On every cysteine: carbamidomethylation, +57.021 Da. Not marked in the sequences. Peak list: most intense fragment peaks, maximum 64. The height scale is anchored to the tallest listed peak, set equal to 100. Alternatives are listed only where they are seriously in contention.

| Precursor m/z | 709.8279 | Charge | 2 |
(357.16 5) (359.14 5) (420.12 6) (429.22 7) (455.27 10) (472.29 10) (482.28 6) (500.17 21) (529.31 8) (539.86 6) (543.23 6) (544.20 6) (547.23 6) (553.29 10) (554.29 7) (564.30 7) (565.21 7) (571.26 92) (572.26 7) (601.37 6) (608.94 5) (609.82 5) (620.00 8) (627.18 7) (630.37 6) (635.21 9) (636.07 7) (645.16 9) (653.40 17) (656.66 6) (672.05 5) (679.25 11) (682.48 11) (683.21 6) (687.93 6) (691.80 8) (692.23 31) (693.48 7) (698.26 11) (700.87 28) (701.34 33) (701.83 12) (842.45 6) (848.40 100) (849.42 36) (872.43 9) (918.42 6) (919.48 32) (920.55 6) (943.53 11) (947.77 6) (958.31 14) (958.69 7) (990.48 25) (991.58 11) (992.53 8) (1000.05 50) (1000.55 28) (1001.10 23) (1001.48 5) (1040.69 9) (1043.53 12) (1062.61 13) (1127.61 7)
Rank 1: AEEVAAPGFADDAR
Assignment confidence: highly likely, 90%
Modified residues: none
Theoretical neutral mass: 1417.6474 Da
Precursor mass error: -4.3 ppm
Matched intensity: 47%
Backbone bonds with an ion: 5 of 13
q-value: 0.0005
Source protein: TauD/TfdA-like domain-containing protein (AB1Y20_005858, A0AB34J006)
Protein's organism: Prymnesium parvum
Precursor neutral mass: 1417.641 Da
Residues whose order the peaks leave open: A1-V4, P7-F9, D11-R14
What each peak is: 848.40 [y_8], 571.26 [b_6], 849.42 [y_8 M+1], 919.48 [y_9], 700.87 [precursor-H2O++], 990.48 [y_10], 500.17 [b_5], 943.53 [b_10], 991.58 [y_10 M+1], 553.29 [b_6-H2O], 472.29 [a_5], 872.43 [b_9], 529.31 [y_5-H2O], 429.22 [b_4], 572.26 [b_6 M+1], 482.28 [b_5-H2O], 920.55 [y_9 M+1], 547.23 [y_5], 543.23 [a_6]

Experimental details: Organism: Prymnesium parvum. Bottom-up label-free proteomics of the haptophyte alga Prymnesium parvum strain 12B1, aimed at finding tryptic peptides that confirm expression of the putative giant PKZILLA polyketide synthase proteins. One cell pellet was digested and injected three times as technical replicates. Recorded for this sample: strain: 12B1; material: lyophilized cell pellet; extract: tryptic peptides (urea/SDS lysate). The digest was prepared with trypsin. The instrument in this experiment was Orbitrap Fusion; ions were fragmented by CID. Fragment masses are of low resolution, good to about 0.5 m/z.